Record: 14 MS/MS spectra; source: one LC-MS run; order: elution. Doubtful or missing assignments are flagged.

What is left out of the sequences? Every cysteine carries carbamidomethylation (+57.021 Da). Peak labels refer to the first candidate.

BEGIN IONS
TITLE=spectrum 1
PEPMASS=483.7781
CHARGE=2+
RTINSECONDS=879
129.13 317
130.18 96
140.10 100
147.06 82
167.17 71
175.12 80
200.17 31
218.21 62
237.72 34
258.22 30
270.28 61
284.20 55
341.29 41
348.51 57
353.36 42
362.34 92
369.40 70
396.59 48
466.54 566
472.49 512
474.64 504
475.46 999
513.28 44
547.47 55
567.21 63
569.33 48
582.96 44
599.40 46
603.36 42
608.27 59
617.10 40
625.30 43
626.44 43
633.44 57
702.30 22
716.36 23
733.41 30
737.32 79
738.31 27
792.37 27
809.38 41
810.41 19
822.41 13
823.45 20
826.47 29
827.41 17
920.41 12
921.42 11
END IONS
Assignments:
- y4+, 466.54
- precursor-H2O++, 474.64
- y6++, 362.34
- y1+, 175.12
- y3+, 369.40
- y5++, 284.20
- b7+, 792.37
Ranking:
#1 KDRTPPPR	75%

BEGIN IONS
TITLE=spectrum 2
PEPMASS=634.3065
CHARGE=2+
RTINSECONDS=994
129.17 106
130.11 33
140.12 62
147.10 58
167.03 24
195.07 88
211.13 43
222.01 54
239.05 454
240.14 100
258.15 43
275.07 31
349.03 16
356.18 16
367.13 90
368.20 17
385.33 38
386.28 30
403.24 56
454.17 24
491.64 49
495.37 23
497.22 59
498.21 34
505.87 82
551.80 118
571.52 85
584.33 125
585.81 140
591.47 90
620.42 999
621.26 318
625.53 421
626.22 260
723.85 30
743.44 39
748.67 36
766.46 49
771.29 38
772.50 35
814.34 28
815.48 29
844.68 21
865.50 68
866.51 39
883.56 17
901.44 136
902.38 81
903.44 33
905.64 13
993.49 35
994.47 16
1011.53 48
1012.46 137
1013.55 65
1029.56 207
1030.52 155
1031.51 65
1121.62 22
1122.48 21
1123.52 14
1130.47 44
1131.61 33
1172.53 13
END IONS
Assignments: nothing assigned
Ranking: unidentified

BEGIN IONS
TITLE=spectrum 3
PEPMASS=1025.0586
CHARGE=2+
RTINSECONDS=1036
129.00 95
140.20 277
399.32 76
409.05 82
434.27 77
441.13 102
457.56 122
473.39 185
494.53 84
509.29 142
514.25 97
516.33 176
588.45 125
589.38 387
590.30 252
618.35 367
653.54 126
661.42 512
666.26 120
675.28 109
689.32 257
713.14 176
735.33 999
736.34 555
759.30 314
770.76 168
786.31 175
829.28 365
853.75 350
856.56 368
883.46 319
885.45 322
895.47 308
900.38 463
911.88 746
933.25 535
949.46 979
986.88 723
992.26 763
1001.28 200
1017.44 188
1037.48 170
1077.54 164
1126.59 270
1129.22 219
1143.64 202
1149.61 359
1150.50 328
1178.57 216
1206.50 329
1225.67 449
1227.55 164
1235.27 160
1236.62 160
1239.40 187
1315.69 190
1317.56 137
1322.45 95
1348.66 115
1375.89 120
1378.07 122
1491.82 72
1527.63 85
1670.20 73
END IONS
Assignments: nothing assigned
Ranking: none found

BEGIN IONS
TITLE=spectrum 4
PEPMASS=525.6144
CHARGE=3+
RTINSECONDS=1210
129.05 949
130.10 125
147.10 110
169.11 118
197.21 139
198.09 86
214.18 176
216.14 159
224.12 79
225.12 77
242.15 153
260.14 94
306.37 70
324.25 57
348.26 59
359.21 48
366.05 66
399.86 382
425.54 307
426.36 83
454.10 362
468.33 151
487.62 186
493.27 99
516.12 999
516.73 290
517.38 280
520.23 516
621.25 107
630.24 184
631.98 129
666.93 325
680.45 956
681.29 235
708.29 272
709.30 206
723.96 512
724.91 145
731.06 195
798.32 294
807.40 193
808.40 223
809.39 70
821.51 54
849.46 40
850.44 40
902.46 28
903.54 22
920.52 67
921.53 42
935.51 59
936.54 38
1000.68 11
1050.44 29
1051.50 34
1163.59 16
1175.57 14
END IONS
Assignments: nothing assigned
Ranking: no reliable match

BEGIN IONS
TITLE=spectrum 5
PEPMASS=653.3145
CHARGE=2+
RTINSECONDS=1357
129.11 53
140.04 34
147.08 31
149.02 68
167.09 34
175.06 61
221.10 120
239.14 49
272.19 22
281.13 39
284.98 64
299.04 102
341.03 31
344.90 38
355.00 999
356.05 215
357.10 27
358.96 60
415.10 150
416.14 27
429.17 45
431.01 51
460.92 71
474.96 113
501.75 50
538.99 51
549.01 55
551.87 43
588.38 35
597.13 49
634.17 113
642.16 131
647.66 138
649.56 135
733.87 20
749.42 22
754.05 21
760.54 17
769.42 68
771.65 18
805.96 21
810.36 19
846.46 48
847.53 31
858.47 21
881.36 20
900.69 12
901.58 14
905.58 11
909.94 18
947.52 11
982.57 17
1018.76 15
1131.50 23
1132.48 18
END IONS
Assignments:
- y7-H2O++ or y7-NH3++, 415.10
- y5+, 634.17
- y8++, 501.75
- y7+, 846.46
- y7+ isotope, 847.53
- a2+, 147.08
- y6+, 749.42
Ranking:
#1 SSERPDTNLMR	85%
Molecular formula: C51H88N18O20S
Calculated monoisotopic mass: 1304.6143 Da
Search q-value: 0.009
Order not fixed by the main ion series: S1-E3, T7-R11

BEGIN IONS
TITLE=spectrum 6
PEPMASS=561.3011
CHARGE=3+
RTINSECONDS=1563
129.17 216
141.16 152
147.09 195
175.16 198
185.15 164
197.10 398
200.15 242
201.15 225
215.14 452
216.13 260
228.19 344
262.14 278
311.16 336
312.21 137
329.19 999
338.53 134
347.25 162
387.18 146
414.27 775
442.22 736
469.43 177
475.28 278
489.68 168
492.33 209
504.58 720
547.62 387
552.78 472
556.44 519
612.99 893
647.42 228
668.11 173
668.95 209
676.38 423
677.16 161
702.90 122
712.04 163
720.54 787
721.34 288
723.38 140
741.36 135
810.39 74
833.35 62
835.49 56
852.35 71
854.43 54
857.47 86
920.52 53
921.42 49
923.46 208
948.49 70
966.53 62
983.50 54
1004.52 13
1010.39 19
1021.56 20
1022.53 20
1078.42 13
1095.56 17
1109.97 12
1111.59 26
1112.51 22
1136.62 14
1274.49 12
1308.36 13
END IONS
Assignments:
- y10++, 612.99
- y12++, 720.54
- y9++, 556.44
- a2+, 215.14
- y1-H2O+, 129.17
- y8++, 492.33
- b8-H2O+, 923.46
- y1+, 147.09
- y11-H2O++, 668.11
- y6-H2O+, 723.38
- y6+, 741.36
- b7-H2O+, 810.39
- y8-NH3+, 966.53
- y7+, 854.43
- y8+, 983.50
- y9+, 1111.59
- y9+ isotope, 1112.51
Ranking:
#1 ELSQLQELSNHQKK	99%
Molecular formula: C71H120N22O25
Calculated monoisotopic mass: 1680.8795 Da
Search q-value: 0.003
Order not fixed by the main ion series: E1-L2, S3-Q4, S9-K13

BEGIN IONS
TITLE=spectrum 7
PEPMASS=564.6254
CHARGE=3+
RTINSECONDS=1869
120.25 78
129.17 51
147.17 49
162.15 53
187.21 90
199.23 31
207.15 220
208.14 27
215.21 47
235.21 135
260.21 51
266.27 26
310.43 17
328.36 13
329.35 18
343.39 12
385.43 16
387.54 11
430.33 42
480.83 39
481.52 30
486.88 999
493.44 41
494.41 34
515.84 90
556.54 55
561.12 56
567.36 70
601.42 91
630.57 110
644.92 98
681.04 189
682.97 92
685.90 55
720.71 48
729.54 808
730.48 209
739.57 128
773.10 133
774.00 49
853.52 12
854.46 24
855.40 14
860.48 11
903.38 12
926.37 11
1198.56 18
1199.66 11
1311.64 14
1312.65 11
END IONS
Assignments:
- y13+++, 486.88
- y13++, 729.54
- a2+, 207.15
- y12++, 681.04
- b2+, 235.21
- y14++, 773.10
- y11++, 630.57
- y14+++, 515.84
- b5+, 561.12
- y2+, 260.21
- y1-H2O+, 129.17
- y1+, 147.17
- y8+, 860.48
Ranking:
#1 FSPTQDRPESSTVLK	95%
Molecular formula: C73H118N20O26
Calculated monoisotopic mass: 1690.8526 Da
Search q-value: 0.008
Order not fixed by the main ion series: D6-R7, P8-V13

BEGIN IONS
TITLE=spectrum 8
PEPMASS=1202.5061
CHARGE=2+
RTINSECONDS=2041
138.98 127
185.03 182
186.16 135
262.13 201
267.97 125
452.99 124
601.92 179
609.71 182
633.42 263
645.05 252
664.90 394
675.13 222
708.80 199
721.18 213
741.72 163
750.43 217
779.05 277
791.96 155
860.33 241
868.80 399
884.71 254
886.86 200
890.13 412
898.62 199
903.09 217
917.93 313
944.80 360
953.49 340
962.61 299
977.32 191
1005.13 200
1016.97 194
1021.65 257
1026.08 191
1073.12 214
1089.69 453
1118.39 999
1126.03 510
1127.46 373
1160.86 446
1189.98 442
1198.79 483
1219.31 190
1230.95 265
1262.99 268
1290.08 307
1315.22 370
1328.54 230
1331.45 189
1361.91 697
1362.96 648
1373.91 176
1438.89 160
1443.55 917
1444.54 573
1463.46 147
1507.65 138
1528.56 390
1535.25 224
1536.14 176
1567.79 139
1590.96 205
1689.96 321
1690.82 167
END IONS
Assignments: nothing assigned
Ranking: no peptide assigned

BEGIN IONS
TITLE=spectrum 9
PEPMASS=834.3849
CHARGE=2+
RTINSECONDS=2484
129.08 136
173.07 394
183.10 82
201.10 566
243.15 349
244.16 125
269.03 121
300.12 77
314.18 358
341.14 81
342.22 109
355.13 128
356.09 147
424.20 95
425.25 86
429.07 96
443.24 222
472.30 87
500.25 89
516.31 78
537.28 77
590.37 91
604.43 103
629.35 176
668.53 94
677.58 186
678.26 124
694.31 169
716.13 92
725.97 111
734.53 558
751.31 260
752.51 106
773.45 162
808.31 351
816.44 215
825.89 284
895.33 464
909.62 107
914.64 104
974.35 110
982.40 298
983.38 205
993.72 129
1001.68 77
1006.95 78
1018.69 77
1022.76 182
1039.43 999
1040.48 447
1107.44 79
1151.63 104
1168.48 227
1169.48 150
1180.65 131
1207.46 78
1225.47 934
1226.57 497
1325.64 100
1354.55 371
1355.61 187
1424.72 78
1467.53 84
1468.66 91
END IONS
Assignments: nothing assigned
Ranking: no confident match

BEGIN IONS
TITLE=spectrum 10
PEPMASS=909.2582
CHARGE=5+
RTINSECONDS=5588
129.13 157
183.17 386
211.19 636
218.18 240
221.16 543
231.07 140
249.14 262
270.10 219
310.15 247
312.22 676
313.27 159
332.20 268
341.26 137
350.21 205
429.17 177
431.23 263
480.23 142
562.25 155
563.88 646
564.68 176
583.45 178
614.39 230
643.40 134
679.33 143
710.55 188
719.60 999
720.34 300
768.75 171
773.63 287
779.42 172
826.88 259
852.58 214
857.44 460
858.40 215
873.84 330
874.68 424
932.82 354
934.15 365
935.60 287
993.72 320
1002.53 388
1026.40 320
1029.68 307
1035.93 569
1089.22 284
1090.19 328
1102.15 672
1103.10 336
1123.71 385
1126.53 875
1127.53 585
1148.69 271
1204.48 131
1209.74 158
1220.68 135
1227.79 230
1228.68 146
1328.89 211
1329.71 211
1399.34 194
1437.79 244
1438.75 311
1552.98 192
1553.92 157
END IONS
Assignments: nothing assigned
Ranking: unidentified

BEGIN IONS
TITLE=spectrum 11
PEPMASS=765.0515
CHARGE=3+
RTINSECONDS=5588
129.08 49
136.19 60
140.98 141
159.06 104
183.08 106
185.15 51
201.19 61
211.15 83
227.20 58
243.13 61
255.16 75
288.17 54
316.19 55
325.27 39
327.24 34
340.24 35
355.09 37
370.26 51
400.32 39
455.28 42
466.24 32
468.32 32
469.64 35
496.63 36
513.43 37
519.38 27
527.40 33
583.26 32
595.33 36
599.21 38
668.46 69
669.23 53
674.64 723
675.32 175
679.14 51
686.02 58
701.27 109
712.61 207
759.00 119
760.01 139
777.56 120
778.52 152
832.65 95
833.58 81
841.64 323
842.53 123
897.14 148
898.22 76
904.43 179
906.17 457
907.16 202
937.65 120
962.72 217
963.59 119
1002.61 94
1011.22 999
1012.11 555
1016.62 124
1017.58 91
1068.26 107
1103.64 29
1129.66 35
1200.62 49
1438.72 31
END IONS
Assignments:
- y17++, 1011.22
- y17+++, 674.64
- y15++, 906.17
- y14++, 841.64
- y16++, 962.72
- y18+++, 712.61
- y15-H2O++, 897.14
- b2-H2O+, 140.98
- y13++, 777.56
- precursor-H2O+++, 759.00
- y18++, 1068.26
- y14-H2O++, 832.65
- b3-H2O+, 255.16
- b4+, 370.26
- y1-H2O+, 129.08
- a5+, 455.28
- b10-H2O++, 513.43
- b6-NH3+, 595.33
- b5-NH3+, 466.24
- y12+, 1438.72
- y9+, 1103.64
Ranking:
#1 GTNPLEQDSTFAELWRTISK	90%
Molecular formula: C101H157N27O34
Calculated monoisotopic mass: 2292.1386 Da
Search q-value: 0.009
Order not fixed by the main ion series: G1-T2, S9-F11, A12-K20

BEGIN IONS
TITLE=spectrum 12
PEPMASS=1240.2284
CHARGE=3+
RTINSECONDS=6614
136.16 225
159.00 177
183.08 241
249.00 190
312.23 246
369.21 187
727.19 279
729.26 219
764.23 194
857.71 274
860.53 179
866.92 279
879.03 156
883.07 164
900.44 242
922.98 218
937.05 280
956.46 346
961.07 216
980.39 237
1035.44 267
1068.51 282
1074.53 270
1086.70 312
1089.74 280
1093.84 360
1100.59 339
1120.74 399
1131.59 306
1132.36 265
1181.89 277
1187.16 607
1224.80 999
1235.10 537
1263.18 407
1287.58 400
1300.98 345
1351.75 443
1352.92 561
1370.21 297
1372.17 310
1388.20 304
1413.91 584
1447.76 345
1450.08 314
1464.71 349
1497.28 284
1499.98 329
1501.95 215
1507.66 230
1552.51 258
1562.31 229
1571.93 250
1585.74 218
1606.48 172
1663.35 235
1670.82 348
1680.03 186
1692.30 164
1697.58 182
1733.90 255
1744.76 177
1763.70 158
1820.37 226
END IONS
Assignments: nothing assigned
Ranking: no reliable match

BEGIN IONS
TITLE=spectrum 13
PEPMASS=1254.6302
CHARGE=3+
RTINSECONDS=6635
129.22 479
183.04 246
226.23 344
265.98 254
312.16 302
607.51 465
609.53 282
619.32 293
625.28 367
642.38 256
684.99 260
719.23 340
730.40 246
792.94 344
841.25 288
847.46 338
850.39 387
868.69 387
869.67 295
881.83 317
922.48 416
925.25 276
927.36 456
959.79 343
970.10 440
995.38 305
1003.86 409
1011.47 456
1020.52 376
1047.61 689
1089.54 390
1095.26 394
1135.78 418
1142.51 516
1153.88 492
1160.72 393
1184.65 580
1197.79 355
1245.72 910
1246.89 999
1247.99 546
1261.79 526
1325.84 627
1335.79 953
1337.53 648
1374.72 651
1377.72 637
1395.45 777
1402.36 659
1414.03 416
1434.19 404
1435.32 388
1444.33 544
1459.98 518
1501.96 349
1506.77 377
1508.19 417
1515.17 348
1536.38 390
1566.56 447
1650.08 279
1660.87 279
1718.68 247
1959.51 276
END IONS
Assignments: nothing assigned
Ranking: unassigned

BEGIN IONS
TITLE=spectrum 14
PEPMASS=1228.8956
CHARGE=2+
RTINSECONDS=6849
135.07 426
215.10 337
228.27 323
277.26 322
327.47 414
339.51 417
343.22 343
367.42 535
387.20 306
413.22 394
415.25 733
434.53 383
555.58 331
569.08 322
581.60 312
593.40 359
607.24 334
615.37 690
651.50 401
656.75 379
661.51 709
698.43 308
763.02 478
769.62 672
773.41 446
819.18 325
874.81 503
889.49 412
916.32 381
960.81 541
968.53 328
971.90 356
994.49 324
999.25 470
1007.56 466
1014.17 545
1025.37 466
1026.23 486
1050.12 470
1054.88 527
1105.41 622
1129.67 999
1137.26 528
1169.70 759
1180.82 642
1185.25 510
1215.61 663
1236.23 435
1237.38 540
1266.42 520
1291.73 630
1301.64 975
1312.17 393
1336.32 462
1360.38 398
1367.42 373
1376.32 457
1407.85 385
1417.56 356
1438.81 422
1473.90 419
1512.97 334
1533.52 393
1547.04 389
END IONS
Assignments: nothing assigned
Ranking: no reliable match

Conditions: Taxon: Mus musculus. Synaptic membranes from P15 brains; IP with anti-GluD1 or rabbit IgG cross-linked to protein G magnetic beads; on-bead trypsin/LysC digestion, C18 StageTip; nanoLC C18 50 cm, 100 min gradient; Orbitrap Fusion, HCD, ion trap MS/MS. The sample: strain: Swiss; material: brain synaptic membrane fraction; time: postnatal day 15; extract: immunoprecipitation, on-bead tryptic digest. The digestion used trypsin. Tandem mass spectra were obtained on Orbitrap Fusion Lumos by means of HCD fragmentation. Fragment masses are of low resolution, good to about 0.5 m/z.